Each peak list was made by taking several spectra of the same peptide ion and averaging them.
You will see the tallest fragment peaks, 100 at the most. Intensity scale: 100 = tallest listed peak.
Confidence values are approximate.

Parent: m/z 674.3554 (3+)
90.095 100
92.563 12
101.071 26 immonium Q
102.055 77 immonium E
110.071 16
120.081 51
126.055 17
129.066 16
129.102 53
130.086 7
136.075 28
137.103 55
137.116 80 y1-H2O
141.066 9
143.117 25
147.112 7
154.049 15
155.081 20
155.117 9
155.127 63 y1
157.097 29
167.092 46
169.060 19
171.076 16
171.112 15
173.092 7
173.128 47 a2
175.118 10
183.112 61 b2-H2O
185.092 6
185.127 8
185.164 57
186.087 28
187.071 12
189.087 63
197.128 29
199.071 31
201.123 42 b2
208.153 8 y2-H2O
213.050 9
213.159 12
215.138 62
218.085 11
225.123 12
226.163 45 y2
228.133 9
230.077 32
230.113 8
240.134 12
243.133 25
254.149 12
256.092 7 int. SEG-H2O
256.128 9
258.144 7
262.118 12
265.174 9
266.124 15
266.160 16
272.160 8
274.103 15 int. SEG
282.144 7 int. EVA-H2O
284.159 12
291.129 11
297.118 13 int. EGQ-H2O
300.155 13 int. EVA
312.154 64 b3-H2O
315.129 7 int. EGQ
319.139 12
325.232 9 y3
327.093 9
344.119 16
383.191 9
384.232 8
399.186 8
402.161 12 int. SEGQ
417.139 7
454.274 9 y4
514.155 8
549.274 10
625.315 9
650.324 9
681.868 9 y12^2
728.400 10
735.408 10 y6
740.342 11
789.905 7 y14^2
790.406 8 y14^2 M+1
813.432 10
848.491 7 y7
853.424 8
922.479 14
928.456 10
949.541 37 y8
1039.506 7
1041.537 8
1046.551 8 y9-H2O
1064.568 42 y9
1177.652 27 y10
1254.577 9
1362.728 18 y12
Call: ISELSEGQIDTLR[Label:13C(6)15N(4)]DEVAK[Label:13C(6)15N(2)]
Reliability: 0.99
Other possibilities: none
PTMs: a heavy SILAC label on R13 and a heavy SILAC label on K18 | Calculated mass: 2020.0443 Da | Intensity explained: 37% | Bonds covered: 12 of 17 | Protein match: Small ribosomal subunit protein uS13 (rpsM, P0A7S9) | Protein positions: 45-62 | Protein's organism: Escherichia coli | Residues the ladder does not order: I1-S2, E3-L4, S5-E6, G7-Q8, R13-D14

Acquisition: Source species: Escherichia coli. Peptide fragmentation: HCD.